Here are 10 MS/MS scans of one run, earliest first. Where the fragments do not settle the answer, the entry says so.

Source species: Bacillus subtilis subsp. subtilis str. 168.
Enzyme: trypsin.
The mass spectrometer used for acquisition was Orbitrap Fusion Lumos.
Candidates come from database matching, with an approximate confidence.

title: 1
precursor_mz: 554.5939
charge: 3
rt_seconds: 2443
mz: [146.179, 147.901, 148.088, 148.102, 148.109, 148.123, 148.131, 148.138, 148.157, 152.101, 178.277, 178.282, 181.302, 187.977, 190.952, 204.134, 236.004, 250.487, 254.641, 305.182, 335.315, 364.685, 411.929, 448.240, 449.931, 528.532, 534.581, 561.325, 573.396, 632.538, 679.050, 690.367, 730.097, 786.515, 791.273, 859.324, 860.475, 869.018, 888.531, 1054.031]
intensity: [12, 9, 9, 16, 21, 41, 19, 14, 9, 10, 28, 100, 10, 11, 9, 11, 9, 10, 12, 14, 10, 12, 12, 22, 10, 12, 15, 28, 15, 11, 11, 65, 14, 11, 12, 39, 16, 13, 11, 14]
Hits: not identified

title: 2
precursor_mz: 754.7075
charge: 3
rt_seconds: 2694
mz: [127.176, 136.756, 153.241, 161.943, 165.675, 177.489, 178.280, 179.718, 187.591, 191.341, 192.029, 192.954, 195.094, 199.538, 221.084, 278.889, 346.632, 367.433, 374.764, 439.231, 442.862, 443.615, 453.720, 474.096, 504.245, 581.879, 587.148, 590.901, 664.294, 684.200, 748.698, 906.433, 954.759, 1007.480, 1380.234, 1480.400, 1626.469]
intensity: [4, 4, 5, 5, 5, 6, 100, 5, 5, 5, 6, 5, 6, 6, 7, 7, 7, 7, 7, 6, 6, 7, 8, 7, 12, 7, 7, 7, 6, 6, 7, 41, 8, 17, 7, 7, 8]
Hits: unassigned

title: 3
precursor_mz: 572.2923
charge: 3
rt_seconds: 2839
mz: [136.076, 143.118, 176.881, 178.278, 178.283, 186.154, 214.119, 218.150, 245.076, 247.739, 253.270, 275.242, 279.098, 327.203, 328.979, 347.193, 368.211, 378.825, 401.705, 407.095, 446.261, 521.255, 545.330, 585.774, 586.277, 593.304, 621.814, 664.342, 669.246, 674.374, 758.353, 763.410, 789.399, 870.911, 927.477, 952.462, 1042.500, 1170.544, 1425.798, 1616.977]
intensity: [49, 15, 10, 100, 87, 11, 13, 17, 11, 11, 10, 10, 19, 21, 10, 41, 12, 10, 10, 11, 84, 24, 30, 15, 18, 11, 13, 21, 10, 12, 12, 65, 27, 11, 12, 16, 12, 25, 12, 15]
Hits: none found

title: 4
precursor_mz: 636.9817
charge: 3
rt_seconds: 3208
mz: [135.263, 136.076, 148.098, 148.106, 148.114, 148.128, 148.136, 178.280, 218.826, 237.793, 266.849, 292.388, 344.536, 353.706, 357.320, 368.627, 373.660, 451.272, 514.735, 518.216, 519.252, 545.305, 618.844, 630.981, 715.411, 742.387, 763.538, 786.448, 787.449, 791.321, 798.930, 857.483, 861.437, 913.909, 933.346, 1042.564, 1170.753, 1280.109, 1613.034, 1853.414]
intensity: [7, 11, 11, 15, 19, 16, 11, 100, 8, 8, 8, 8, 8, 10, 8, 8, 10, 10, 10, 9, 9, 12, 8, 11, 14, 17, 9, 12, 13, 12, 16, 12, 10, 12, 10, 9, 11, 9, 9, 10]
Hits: unidentified

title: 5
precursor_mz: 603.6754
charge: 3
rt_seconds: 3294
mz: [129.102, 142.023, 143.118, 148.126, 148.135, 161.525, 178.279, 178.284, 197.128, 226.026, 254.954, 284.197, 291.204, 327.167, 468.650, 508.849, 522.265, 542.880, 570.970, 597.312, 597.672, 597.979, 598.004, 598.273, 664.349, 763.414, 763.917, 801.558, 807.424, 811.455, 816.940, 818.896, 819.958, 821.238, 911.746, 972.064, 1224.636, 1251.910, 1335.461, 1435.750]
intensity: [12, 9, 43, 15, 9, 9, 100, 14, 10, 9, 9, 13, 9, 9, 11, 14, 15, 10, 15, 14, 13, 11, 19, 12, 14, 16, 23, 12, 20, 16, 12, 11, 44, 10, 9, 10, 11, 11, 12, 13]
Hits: unassigned

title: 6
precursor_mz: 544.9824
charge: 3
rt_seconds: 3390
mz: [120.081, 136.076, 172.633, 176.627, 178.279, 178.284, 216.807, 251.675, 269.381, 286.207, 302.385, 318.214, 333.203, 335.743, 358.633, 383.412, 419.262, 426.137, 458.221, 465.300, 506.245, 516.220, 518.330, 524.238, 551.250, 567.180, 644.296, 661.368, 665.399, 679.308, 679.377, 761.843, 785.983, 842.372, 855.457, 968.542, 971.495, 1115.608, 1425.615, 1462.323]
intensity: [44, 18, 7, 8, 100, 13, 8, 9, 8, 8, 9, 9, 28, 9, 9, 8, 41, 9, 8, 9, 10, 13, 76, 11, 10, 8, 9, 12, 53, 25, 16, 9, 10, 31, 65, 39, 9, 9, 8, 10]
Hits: unidentified

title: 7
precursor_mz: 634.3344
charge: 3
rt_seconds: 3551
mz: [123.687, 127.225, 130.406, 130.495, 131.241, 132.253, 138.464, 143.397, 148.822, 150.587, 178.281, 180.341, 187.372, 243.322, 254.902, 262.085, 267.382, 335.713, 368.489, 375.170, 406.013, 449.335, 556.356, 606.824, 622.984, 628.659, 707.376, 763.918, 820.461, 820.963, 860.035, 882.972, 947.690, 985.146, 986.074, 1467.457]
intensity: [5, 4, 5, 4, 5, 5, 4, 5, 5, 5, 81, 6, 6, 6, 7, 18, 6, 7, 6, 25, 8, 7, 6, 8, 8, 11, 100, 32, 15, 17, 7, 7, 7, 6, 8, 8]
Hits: not identified

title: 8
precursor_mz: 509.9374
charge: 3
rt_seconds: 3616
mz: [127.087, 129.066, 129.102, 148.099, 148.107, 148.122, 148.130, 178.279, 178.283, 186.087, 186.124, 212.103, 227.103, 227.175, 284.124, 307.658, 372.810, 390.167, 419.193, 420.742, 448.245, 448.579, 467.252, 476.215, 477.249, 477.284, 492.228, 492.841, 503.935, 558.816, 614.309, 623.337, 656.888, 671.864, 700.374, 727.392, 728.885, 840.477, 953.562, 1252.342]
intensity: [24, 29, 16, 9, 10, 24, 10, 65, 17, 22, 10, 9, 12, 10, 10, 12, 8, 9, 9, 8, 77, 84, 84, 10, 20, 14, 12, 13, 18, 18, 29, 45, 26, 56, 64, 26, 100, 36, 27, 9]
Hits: no reliable match

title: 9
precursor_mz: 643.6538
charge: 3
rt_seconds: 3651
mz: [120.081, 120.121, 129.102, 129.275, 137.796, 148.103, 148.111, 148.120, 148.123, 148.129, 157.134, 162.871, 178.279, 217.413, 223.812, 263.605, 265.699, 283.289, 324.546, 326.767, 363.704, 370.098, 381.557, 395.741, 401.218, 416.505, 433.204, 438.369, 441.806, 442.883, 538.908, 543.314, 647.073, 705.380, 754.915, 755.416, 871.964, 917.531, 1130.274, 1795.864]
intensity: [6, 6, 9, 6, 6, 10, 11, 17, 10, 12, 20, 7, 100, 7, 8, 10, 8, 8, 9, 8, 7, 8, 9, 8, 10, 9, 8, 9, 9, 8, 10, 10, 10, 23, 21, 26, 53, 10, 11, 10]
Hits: no confident match

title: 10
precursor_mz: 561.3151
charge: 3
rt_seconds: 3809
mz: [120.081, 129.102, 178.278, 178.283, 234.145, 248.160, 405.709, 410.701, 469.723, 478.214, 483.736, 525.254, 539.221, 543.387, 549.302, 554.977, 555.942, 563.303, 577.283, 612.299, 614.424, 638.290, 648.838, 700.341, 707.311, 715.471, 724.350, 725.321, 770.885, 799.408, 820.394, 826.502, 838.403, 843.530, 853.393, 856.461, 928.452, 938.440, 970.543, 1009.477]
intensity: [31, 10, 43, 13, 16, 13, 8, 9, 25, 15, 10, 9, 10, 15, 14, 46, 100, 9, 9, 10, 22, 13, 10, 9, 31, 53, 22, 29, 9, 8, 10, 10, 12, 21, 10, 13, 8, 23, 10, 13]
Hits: unknown